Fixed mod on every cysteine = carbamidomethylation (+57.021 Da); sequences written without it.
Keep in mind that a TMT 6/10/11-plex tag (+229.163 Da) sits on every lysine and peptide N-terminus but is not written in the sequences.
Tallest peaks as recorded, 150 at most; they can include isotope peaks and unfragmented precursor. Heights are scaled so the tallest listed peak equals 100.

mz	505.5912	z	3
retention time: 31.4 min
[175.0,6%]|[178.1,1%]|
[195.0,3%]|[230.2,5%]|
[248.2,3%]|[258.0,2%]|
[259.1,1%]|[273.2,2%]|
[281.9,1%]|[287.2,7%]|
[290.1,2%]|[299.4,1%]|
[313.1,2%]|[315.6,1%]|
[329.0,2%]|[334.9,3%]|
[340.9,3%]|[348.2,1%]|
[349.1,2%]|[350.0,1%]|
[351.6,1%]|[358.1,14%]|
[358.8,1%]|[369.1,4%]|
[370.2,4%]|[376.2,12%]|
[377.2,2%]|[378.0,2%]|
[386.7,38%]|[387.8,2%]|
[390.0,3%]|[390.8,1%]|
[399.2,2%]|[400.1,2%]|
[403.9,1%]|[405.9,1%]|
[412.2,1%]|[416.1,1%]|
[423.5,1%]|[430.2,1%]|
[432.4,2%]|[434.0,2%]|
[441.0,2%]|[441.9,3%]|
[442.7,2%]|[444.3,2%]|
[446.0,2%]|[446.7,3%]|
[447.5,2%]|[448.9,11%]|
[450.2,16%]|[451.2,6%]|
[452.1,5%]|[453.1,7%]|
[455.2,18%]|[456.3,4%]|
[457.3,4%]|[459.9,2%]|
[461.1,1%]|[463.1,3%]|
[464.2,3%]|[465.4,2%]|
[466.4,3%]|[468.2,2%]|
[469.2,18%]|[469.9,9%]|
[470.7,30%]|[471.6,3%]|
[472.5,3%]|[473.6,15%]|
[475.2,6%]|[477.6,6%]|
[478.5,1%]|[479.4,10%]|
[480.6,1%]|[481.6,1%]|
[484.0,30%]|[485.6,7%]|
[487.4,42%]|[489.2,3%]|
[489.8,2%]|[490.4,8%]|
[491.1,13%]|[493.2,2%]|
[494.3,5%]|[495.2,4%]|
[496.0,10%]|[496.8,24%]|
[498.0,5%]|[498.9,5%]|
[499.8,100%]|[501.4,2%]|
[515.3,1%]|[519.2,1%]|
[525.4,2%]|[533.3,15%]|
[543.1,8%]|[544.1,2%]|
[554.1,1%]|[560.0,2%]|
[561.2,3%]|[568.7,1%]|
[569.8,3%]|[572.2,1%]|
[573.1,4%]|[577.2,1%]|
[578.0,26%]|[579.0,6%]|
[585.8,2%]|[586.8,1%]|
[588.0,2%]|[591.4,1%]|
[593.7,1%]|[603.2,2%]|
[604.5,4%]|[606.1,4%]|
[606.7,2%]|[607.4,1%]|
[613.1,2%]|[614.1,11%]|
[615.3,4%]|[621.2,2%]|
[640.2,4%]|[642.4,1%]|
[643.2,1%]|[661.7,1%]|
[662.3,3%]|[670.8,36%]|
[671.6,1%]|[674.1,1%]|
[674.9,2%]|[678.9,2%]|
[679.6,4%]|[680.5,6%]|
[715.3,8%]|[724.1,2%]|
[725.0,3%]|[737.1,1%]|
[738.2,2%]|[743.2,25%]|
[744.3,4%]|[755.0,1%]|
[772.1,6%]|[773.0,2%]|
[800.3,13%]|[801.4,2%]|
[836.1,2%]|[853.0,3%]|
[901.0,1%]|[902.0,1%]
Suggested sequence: VTLAEGHQCDR
Confidence: 99%
Runners-up: none in contention
Mods: only the fixed ones
Molecular formula: C59[13C]4H104N19[15N]O21S
Monoisotopic mass: 1513.7510 Da
Precursor error: +0.5 ppm
Share of listed intensity explained: 39%
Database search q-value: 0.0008
From protein: von Willebrand factor A domain-containing protein 5B2 (Vwa5b2, Q3UR50)
Location: 254-264
Protein's organism: Mus musculus
Neutral mass: 1513.752 Da
Fragment matches: y1+ 175.0, y5++ 358.1, y6++ 386.7, y3+ 450.2, b7++ 469.2, parent-H2O+++ 499.8, b8++ 533.3, y4+ 578.0, y4+ iso1 579.0, b4+ 614.1, b4+ iso1 615.3, b10++ 670.8, b5+ 743.2, b5+ iso1 744.3, y6+ 772.1, y6+ iso1 773.0, b6+ 800.3, b6+ iso1 801.4

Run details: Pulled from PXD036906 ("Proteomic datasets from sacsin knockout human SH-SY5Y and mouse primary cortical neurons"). The biological source of the sample is Mus musculus. Enzyme used for proteolysis: trypsin. How were the ions fragmented? By CID. Fragment m/z values are accurate only to about 0.5.